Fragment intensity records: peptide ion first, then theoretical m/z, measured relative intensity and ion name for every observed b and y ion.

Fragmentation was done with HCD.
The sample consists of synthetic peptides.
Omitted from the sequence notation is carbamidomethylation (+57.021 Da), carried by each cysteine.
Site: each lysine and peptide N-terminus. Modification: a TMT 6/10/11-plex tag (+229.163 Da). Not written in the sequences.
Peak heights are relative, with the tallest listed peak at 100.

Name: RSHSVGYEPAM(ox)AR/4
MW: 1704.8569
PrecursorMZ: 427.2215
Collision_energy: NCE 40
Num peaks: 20
175.119 37 y1
237.155 2 b2++
246.156 21 y2
281.144 11 y5++
305.685 15 b3++
349.201 43 b4++
386.271 5 b1
393.191 16 y3
398.735 29 b5++
427.246 100 b6++
464.229 23 y4
473.303 3 b2
508.777 17 b7++
561.281 25 y5
573.299 11 b8++
610.362 4 b3
697.394 7 b4
796.463 2 b5
853.484 14 b6
1016.547 1 b7

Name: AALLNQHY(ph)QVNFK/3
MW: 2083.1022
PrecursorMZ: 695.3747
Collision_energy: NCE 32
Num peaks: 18
301.207 19 b1
372.244 15 b2
376.276 82 y1
485.328 31 b3
489.290 59 b7++
523.344 31 y2
598.413 27 b4
610.805 100 b8++
622.805 33 y7++
637.387 94 y3
674.834 65 b9++
712.456 34 b5
724.368 29 b10++
736.456 56 y4
781.390 16 b11++
840.514 61 b6
864.514 42 y5
1107.544 32 y6

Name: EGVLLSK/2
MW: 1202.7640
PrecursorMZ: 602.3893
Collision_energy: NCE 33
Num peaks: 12
359.213 81 b1
376.276 70 y1
416.234 42 b2
463.308 91 y2
515.303 100 b3
576.392 79 y3
628.387 85 b4
689.476 73 y4
741.471 44 b5
788.544 8 y5
828.503 14 b6
845.566 48 y6

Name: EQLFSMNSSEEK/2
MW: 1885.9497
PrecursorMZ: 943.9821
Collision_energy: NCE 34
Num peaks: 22
359.213 75 b1
376.276 69 y1
487.271 100 b2
505.318 44 y2
600.355 71 b3
634.361 15 y3
721.393 20 y4
747.424 48 b4
808.425 22 y5
834.456 29 b5
922.468 26 y6
965.496 11 b6
1053.508 14 y7
1079.539 12 b7
1140.540 30 y8
1166.571 6 b8
1253.603 3 b9
1287.609 19 y9
1382.646 5 b10
1400.693 6 y10
1511.689 5 b11
1528.751 4 y11

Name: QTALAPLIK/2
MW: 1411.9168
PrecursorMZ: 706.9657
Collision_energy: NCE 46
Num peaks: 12
358.229 60 b1
376.276 52 y1
459.276 63 b2
489.360 30 y2
530.314 100 b3
602.444 8 y3
643.398 58 b4
699.497 37 y4
714.435 33 b5
770.534 10 y5
811.488 3 b6
924.572 2 b7

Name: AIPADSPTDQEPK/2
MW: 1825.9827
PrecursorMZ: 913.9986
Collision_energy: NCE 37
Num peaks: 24
301.207 100 b1
376.276 8 y1
414.291 73 b2
473.328 95 y2
511.344 2 b3
522.282 2 y7++
582.381 5 b4
602.371 8 y3
697.408 30 b5
707.357 3 y11++
730.430 19 y4
763.899 1 y12++
784.440 8 b6
845.457 5 y5
946.504 2 y6
1043.557 13 y7
1097.568 7 b9
1130.589 14 y8
1225.626 2 b10
1245.616 3 y9
1316.653 2 y10
1354.669 5 b11
1413.706 18 y11
1526.790 1 y12

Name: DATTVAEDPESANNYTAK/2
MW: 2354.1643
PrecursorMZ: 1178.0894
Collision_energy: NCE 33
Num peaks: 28
345.197 18 b1
376.276 22 y1
416.234 13 b2
447.313 17 y2
517.282 17 b3
548.361 17 y3
618.330 30 b4
662.341 2 y10++
711.424 9 y4
717.398 40 b5
788.435 27 b6
825.467 8 y5
917.478 25 b7
939.510 11 y6
1010.547 7 y7
1032.505 100 b8
1097.579 13 y8
1226.621 2 y9
1258.600 6 b10
1323.674 71 y10
1345.632 2 b11
1416.669 2 b12
1438.701 10 y11
1530.712 1 b13
1567.744 5 y12
1638.781 9 y13
1644.755 1 b14
1737.849 2 y14

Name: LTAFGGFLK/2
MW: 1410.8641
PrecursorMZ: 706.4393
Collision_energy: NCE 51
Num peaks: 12
343.254 100 b1
376.276 43 y1
444.302 86 b2
489.360 17 y2
515.339 40 b3
636.428 5 y3
662.407 13 b4
693.450 5 y4
719.429 19 b5
750.471 8 y5
776.450 14 b6
897.540 3 y6